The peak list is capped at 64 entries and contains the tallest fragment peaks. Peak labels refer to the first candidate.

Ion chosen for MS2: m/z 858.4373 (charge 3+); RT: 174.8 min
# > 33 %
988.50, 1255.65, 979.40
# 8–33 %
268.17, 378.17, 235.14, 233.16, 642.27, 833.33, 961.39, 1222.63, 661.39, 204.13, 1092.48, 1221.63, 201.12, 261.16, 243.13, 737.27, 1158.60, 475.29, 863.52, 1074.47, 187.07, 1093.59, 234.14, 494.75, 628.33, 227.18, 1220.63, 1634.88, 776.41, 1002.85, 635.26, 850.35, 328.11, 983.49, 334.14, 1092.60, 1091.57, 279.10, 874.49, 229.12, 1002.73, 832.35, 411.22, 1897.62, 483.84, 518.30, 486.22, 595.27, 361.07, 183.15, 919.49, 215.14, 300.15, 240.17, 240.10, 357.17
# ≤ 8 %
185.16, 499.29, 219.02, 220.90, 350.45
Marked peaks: 234.14 [y2 +SK]; 475.29 [y4 +QL]; 661.39 [y6 +SV]; 776.41 [y7 +D]; 988.50 [y9 +PD]; 494.75 [y9++]; 1158.60 [y11 +GL]; 1255.65 [y12 +P]; 628.33 [y12++]; 737.27 [b7]; 850.35 [b8 +L]; 979.40 [b9 +E]; 1092.48 [b10 +L]; 328.11 [b3-NH3]; 832.35 [b8-H2O]; 833.33 [b8-NH3]; 961.39 [b9-H2O]; 1074.47 [b10-H2O]; 187.07 [EG internal]; 201.12 [LS internal]; 215.14 [LE-CO internal]; 227.18 [LL internal]; 229.12 [DL internal]; 243.13 [LE internal]; 268.17 [LPG internal]; 279.10 [YD internal]; 595.27 [PGLPDD internal]; 642.27 [PDDSVQ internal]
Peptide: QSEGGYDLELLLPGLPDDSVQLSK (0.90)
Mods: none
Elemental formula: C113H181N27O41
Mass error: -0.3 ppm
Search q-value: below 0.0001
Taxon: Chlorobaculum tepidum
Precursor neutral mass: 2572.290 Da
Residues whose order the peaks leave open: Q1-D7, G14-L15, P16-D17, S19-V20, Q21-L22, S23-K24

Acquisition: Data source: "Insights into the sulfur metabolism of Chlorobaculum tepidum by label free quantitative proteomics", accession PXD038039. The material is from Chlorobaculum tepidum TLS. Sample details: material: whole cell lysate; time: 40 hours post incubation. Digested with trypsin. Fragmentation mode: HCD.